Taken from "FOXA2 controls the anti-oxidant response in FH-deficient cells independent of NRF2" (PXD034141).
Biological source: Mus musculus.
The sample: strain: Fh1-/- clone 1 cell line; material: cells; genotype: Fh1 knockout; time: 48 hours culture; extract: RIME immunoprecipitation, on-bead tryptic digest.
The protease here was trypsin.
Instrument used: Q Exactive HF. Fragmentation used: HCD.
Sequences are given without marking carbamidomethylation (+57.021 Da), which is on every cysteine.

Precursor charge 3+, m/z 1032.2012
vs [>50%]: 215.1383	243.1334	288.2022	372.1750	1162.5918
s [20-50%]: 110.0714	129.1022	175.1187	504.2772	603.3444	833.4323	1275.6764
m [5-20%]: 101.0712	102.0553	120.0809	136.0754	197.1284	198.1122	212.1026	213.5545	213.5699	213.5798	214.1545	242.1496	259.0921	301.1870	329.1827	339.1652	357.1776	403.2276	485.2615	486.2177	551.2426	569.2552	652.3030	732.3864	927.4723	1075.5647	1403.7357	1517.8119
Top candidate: IEELNTQVAVHSEQIQISK[Glutaryl]TEVTDLR (prob. 0.90)
Calculated monoisotopic mass: 3093.5830 Da; Backbone bonds with an ion: 15 of 25; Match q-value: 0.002; Protein: Keratin, type I cytoskeletal 19 (Krt19, P19001); Residues whose order the peaks leave open: I1-E2, N5-V8, A9-I15
Labelled peaks: {"imm Q": 101.0712, "imm E": 102.0553, "imm H": 110.0714, "y1": 175.1187, "QI-CO internal": 214.1545, "a2": 215.1383, "QI internal": 242.1496, "b2": 243.1334, "EE internal": 259.0921, "y2": 288.2022, "LNT internal": 329.1827, "ELN-H2O internal": 339.1652, "ELN internal": 357.1776, "b3": 372.1750, "y3": 403.2276, "b4": 485.2615, "EELN internal": 486.2177, "y4": 504.2772, "y5": 603.3444, "y6": 732.3864, "y7": 833.4323, "b8": 927.4723, "y8": 1075.5647, "y9": 1162.5918, "y10": 1275.6764, "y11": 1403.7357}